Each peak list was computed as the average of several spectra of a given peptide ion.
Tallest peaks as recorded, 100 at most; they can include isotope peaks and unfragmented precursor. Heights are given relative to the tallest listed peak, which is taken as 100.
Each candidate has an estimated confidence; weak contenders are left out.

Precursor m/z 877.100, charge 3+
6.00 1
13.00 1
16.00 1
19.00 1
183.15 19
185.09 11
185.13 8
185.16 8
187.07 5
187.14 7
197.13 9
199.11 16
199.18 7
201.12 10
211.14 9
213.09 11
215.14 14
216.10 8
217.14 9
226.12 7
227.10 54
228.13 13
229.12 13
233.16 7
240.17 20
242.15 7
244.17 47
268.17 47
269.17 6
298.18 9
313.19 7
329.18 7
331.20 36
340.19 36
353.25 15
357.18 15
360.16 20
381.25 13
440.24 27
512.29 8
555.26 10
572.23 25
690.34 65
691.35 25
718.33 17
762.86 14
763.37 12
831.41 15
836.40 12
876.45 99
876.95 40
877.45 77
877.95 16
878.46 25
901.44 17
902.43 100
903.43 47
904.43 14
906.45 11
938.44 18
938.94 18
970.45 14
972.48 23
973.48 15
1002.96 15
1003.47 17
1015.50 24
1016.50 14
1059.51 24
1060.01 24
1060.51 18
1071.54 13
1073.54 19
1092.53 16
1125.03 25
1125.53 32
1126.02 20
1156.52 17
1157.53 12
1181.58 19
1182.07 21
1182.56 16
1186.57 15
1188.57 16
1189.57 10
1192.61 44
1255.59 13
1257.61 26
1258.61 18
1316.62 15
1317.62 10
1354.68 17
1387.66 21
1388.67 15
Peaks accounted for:
ion	m/z
a3	240.17
b3	268.17
b3+i	269.17
a4	353.25
internal QDL	357.18
b4	381.25
y3	440.24
b5	512.29
y4	555.26
y5	718.33
y12(2+)	762.86
y12(2+)+i	763.37
y6	831.41
y13(2+)	836.40
y15(2+)	938.44
y15(2+)+i	938.94
y16(2+)	1002.96
y16(2+)+i	1003.47
y17(2+)	1059.51
y17(2+)+i	1060.01
y17(2+)+2i	1060.51
y8	1073.54
y18(2+)	1125.03
y18(2+)+i	1125.53
y18(2+)+2i	1126.02
y19(2+)	1181.58
y19(2+)+i	1182.07
y19(2+)+2i	1182.56
y9	1188.57
y9+i	1189.57
y10	1316.62
y10+i	1317.62
y11	1387.66
y11+i	1388.67
Plausible peptides:
1. GPILMLEGFFHAQDLEIYDQHR, probability 99%
Monoisotopic mass: 2628.2795 Da
Cleavages seen: 15 of 21
Protein match: Alanine racemase, catabolic (dadX, P29012)
Position in protein: 74-95
Species: Escherichia coli
Order not shown by the fragments: G1-I3, G8-F9, L15-E16, Q20-R22

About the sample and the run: The sample originates from Escherichia coli. Fragmentation | HCD.